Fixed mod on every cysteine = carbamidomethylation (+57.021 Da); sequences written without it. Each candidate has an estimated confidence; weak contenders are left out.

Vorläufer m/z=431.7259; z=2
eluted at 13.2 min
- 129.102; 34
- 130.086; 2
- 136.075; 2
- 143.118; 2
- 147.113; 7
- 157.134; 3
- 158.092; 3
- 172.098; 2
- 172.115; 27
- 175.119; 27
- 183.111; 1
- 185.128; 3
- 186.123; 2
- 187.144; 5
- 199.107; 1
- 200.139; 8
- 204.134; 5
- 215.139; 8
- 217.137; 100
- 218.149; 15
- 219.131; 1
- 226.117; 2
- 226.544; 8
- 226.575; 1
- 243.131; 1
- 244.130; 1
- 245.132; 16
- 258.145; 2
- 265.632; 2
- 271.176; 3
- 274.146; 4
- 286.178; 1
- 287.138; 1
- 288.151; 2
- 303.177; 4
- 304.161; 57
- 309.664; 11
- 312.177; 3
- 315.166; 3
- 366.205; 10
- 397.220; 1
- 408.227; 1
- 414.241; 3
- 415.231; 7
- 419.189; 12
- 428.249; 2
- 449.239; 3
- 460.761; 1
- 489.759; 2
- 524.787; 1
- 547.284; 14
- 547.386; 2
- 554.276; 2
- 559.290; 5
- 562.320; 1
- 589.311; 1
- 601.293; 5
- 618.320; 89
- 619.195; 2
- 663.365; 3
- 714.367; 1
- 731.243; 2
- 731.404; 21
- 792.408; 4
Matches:
* MIAKDER (confidence 99%)
PTMs: none; Molecular formula: C35H63N11O12S; Calculated monoisotopic mass: 861.4378 Da; Precursor mass error: -0.7 ppm; Intensity explained: 69%; Neutral mass: 861.437 Da; Stretches of unproven order: none
Explained peaks: 175.12 = y1; 304.16 = y2; 419.19 = y3; 547.28 = y4; 274.15 = y4^2; 618.32 = y5; 309.66 = y5^2; 731.40 = y6; 366.21 = y6^2; 245.13 = b2; 559.29 = b5; 158.09 = y1-NH3; 287.14 = y2-NH3; 265.63 = y4-NH3^2; 601.29 = y5-NH3; 217.14 = a2; 157.13 = int. IA-CO; 185.13 = int. IA; 200.14 = int. AK; 244.13 = int. KD; 315.17 = int. AKD; 428.25 = int. IAKD

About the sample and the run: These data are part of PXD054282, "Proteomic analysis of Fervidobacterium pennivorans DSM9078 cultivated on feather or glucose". Species sampled: Fervidobacterium pennivorans DSM 9078. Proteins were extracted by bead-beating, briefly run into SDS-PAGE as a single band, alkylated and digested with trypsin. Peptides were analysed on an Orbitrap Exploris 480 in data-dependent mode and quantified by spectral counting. Recorded for this sample: strain: DSM 9078; genome: CP003260. The enzyme used for digestion was trypsin. Measurements were performed with Orbitrap Exploris 480 as the instrument.